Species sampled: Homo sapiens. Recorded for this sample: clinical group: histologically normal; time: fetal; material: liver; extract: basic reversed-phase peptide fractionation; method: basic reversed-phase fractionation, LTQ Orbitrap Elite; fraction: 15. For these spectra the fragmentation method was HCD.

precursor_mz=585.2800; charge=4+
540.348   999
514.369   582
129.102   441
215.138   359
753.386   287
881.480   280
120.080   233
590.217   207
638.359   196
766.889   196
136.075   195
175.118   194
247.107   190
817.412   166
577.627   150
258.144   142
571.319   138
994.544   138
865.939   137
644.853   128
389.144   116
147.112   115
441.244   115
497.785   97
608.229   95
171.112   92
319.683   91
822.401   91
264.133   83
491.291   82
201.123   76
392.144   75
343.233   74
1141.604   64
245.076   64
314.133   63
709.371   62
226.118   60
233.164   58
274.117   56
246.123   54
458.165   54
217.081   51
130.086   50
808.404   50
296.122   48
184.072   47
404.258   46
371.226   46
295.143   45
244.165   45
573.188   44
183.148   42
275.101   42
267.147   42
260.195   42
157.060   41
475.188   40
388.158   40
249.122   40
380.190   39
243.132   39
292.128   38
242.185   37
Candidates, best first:
  QYNSDPTDEFFLKDFSTKR: high
Mods: none
Elemental formula: C105H152N26O35
Monoisotopic mass: 2337.0913 Da
Explained intensity: 50%
Backbone bonds with an ion: 14 of 18
Source protein: Collagen alpha-3(VI) chain (COL6A3, P12111)
Taxon: Homo sapiens
Measured neutral mass: 2337.091 Da
Order not fixed by the main ion series: Q1-Y2, N3-D5, T17-K18
Fragment assignments: [(120.080, "imm F"), (136.075, "imm Y"), (175.118, "y1+"), (217.081, "internal-TD"), (242.185, "internal-LK"), (245.076, "internal-DE"), (264.133, "a2+"), (267.147, "internal-FF-CO"), (274.117, "b2-H2O+"), (275.101, "b2-NH3+"), (292.128, "b2+"), (295.143, "internal-FF"), (296.122, "internal-DPT-H2O"), (314.133, "internal-DPT"), (319.683, "y5++"), (388.158, "b3-H2O+"), (389.144, "b3-NH3+"), (392.144, "internal-DEF"), (404.258, "y3+"), (441.244, "y7++"), (475.188, "b4-H2O+"), (491.291, "y4+"), (497.785, "y8++"), (571.319, "y9++"), (577.627, "y14+++"), (590.217, "b5-H2O+"), (608.229, "b5+"), (638.359, "y5+"), (644.853, "y10++"), (709.371, "y11++"), (753.386, "y6+"), (766.889, "y12++"), (808.404, "y13-H2O++"), (817.412, "y13++"), (865.939, "y14++"), (881.480, "y7+")]